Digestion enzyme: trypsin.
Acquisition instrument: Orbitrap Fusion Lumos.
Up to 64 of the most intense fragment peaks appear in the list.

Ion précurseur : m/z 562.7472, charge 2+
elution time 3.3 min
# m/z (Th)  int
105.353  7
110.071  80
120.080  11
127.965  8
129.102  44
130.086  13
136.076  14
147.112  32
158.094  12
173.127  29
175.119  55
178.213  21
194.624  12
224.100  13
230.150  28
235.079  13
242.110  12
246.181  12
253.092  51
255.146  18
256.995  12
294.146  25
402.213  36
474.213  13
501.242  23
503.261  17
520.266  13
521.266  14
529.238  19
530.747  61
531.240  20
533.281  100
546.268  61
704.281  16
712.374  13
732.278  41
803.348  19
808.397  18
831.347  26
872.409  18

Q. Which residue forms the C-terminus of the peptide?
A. Residue: lysine (K).

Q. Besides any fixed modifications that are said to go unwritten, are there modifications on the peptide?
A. Yes. The peptide carries the following: carbamidomethylation on C3 and oxidation on M8.

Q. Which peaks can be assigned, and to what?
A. 110.07 immonium H | 129.10 y1-H2O | 130.09 y1-NH3 | 136.08 immonium Y | 147.11 y1 | 230.15 y2-CH4SO | 235.08 b2-H2O | 253.09 b2 | 294.15 y2 | 530.75 precursor-CH4SO^2+ | 704.28 a6 | 712.37 y6 | 732.28 b6 | 803.35 a7 | 831.35 b7 | 872.41 y7

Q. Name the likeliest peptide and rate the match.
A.
1) HDC[+57.0215]VGYVM[+15.9949]K - 0.99